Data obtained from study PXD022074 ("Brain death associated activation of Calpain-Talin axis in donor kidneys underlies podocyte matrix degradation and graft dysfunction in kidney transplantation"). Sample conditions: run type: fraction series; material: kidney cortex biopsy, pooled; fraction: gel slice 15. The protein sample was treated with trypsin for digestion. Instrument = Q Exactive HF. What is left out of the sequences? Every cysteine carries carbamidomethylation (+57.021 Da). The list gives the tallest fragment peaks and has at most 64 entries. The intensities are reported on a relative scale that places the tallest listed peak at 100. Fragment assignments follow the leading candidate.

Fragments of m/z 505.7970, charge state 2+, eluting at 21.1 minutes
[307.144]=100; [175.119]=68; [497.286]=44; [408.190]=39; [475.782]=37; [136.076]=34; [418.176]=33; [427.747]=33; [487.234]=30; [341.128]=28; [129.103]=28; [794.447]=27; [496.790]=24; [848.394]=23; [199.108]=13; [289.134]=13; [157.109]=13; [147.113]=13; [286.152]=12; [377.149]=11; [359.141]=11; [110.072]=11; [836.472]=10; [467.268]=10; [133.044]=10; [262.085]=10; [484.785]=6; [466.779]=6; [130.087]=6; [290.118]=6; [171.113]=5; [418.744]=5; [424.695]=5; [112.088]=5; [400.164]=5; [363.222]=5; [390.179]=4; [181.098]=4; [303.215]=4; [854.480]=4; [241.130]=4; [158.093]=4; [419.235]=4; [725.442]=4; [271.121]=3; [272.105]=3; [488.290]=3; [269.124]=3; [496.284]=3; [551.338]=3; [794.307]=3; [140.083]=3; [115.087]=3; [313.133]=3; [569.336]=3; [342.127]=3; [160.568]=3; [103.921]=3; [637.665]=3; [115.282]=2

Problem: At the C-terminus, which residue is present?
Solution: R = arginine.

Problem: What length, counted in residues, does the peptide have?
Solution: Length: 8 residues.

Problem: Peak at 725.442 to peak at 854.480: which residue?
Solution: Observed 129.038, residue mass 129.043, matched to glutamate (E).

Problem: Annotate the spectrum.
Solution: 175.119 y1 +R, 725.442 y6, 363.222 y6++, 854.480 y7 +E, 427.747 y7++, 286.152 b2 +RE, 496.284 b4 +PL, 836.472 b7 +PSR, 418.744 b7++, 157.109 y1-H2O, 158.093 y1-NH3, 419.235 y7-NH3++, 269.124 b2-NH3, 496.790 p-H2O++, 497.286 p-NH3++, 112.088 immonium R-NH3

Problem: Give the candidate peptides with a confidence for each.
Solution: REPLPSRR, high, 90%

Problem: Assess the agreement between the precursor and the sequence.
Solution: The theoretical m/z is 505.7963, which gives an error of +1.3 ppm.

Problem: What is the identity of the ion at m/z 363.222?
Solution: That's y6++ at m/z 363.222, in other words the last 6 residues (PLPSRR), charge 2+.